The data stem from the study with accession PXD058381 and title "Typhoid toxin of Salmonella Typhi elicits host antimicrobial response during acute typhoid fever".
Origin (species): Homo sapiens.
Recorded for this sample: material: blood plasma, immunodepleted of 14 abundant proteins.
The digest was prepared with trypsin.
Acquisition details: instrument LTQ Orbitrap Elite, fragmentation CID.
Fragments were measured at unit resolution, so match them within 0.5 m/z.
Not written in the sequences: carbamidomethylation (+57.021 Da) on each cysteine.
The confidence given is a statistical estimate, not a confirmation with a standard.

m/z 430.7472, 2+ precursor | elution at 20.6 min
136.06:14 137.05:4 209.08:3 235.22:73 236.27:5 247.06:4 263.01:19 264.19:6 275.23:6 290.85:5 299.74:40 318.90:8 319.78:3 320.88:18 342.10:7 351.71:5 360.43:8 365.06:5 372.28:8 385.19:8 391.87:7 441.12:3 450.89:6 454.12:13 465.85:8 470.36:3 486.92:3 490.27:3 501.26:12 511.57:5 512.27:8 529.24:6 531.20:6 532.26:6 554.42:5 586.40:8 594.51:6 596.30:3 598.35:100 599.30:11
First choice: VYPPEKK
Estimated confidence: fair, 80%
Neutral mass: 859.480 Da
Interpreted peaks: 275.23 -> y2 +KK | 501.26 -> y4 +PE | 598.35 -> y5 +P | 299.74 -> y5^2 | 263.01 -> b2 +VY | 586.40 -> b5 +PPE | 342.10 -> b3-H2O | 235.22 -> a2 | 136.06 -> imm. Y | 599.30 -> y5 iso1